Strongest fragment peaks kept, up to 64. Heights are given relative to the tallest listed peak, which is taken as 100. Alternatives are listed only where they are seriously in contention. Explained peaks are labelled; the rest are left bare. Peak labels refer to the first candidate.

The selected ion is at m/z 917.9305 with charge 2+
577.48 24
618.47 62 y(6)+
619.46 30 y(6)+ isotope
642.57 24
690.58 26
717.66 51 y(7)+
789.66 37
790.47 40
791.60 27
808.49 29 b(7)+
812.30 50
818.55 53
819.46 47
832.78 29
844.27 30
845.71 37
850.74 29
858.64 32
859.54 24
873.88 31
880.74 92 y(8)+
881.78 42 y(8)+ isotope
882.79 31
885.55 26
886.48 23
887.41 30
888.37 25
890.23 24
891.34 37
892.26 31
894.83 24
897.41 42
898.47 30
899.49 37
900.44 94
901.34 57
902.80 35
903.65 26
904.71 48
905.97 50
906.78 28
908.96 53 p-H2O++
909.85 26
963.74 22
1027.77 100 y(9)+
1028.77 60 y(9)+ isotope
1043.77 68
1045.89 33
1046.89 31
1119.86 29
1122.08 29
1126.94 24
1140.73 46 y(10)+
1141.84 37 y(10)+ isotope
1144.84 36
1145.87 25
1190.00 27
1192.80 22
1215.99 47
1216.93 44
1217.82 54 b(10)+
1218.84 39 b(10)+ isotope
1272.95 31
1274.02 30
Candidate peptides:
* YSDSNQIFYVLEGN(+0.98)GK (less likely)
Precursor neutral mass: 1833.846 Da

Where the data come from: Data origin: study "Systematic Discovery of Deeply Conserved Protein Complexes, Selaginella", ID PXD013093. The sample was prepared from Selaginella moellendorffii. The peptides come from proteins digested with trypsin. The instrument used was Orbitrap Fusion Lumos. The fragment scans are low resolution (about ±0.5 m/z).